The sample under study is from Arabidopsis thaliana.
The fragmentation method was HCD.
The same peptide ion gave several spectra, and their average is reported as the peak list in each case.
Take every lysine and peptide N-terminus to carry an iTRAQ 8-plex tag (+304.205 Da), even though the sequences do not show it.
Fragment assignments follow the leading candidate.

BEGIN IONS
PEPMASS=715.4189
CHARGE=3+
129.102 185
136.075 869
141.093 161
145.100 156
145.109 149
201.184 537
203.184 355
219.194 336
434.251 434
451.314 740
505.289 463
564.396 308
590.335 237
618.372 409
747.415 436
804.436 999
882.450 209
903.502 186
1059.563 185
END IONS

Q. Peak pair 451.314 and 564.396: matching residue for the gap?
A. That is a gap of 113.082, so it matches leucine or isoleucine (L/I) (residue mass 113.084).

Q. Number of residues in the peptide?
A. Its length is 15 residues.

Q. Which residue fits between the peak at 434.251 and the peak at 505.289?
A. It works out to 71.038, which fits alanine (A) (residue mass 71.037).

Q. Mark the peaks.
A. 451.314 y1+ +K | 564.396 y2+ +I | 434.251 b1+ +E | 505.289 b2+ +A | 618.372 b3+ +L | 747.415 b4+ +E | 804.436 b5+ +G | 903.502 b6+ +V | 1059.563 b8-H2O+ | 136.075 imm(Y)

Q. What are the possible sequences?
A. EALEGVSSVIGYAIK (confidence 99%)

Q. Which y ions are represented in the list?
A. y1 and y2.

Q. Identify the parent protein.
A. Diaminopimelate decarboxylase 1, chloroplastic (LYSA1, Q949X7), residues 111 to 125.

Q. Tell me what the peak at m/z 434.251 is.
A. The signal at m/z 434.251 is annotated b1+: the first residue (E), charge 1+.

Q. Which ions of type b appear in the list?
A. b1, b2, b3, b4, b5 and b6.